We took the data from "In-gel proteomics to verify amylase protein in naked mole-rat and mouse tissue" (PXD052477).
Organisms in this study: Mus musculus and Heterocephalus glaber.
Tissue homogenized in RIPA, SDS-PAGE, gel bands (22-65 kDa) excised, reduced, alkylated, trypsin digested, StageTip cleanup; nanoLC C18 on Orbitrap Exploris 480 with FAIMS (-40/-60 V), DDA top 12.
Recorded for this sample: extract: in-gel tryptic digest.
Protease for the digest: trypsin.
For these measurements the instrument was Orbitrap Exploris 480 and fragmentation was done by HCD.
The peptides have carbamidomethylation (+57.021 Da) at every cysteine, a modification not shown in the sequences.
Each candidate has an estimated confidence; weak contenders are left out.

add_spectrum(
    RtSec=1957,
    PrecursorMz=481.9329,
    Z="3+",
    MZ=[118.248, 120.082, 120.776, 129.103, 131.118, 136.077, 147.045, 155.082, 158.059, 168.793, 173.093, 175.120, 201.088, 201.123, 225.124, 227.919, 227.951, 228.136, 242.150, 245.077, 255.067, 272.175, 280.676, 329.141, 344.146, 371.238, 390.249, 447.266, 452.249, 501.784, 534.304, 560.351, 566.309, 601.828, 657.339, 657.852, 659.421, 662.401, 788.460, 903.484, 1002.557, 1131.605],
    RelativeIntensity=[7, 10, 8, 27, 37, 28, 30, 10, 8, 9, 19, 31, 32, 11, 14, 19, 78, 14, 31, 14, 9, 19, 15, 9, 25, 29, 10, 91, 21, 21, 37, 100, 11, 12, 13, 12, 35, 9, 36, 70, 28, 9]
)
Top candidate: LQAEVDEVIGSKR
Reliability: firm
PTMs: none | Molecular formula: C61H106N18O22 | Precursor error: +2.7 ppm | Explained intensity: 60% | Cleavages seen: 10 of 12 | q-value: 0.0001
Assignments:
- 175.120: y1
- 390.249: y3
- 447.266: y4
- 560.351: y5
- 280.676: y5 2+
- 659.421: y6
- 788.460: y7
- 903.484: y8
- 452.249: y8 2+
- 1002.557: y9
- 501.784: y9 2+
- 1131.605: y10
- 566.309: y10 2+
- 601.828: y11 2+
- 242.150: b2
- 657.339: y12-NH3 2+
- 225.124: b2-NH3
- 173.093: int(AE-CO)
- 201.088: int(AE)
- 245.077: int(DE)
- 344.146: int(EVD)